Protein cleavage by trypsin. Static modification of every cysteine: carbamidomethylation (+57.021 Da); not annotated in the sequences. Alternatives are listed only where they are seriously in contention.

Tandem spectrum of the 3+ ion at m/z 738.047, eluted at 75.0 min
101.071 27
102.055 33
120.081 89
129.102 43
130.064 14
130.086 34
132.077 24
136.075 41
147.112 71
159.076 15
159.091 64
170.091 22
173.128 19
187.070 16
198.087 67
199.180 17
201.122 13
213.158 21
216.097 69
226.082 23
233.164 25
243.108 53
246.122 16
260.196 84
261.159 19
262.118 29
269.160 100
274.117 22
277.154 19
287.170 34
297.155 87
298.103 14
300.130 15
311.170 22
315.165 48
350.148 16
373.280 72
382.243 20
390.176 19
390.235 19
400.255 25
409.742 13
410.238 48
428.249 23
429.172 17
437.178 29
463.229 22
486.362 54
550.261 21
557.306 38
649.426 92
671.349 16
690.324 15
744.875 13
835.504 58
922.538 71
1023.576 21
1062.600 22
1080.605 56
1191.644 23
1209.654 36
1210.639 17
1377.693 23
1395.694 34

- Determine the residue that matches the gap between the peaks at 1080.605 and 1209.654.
  Taking the difference yields 129.049, in agreement with glutamate (E), residue mass 129.043.

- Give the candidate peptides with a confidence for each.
  GGTVLFNQGEEGTSWYIILK (0.99)

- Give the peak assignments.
  y(5) 649.426 | immonium F 120.081 | b(4)-H2O 297.155 | y(2) 260.196 | y(3) 373.280 | y(1) 147.112 | y(7) 922.538 | b(3) 216.097 | b(3)-H2O 198.087 | immonium W 159.091 | y(6) 835.504 | y(9) 1080.605 | y(4) 486.362 | int(NQ) 243.108 | b(5)-H2O 410.238 | b(4) 315.165 | y(1)-H2O 129.102 | immonium Y 136.075 | b(6)-H2O 557.306 | y(10) 1209.654 | a(4) 287.170 | y(1)-NH3 130.086 | immonium E 102.055 | int(SWY) 437.178 | int(FN) 262.118 | immonium Q 101.071 | int(LF-CO) 233.164 | a(5) 400.255 | y(12)-H2O 1377.693 | y(10)-H2O 1191.644 | b(5) 428.249 | int(WYI) 463.229 | y(9)-H2O 1062.600 | int(SW) 274.117 | int(SWYI) 550.261 | int(VL) 213.158 | y(8) 1023.576 | int(LF) 261.159 | int(TV-CO) 173.128 | int(YI) 277.154 | int(YII) 390.235 | int(FNQ) 390.176 | int(NQGE) 429.172 | y(10) isotope 1210.639 | int(SW-CO) 246.122 | int(WY) 350.148 | int(GE) 187.070 | b(7)-H2O 671.349 | int(GT) 159.076 | int(NQG) 300.130 | int(TV) 201.122 | y(6)-NH3++ 409.742

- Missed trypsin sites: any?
  Missed sites: 0.

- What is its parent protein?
  Rap guanine nucleotide exchange factor 4 (Rapgef4, Q9EQZ6, Mus musculus), residues 380 to 399 (not unique: other genes encoding it, 1).

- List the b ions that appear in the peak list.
  b3, b4 and b5.

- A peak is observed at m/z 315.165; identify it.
  The signal at m/z 315.165 corresponds to b(4), namely the first 4 residues (GGTV), charge 1+.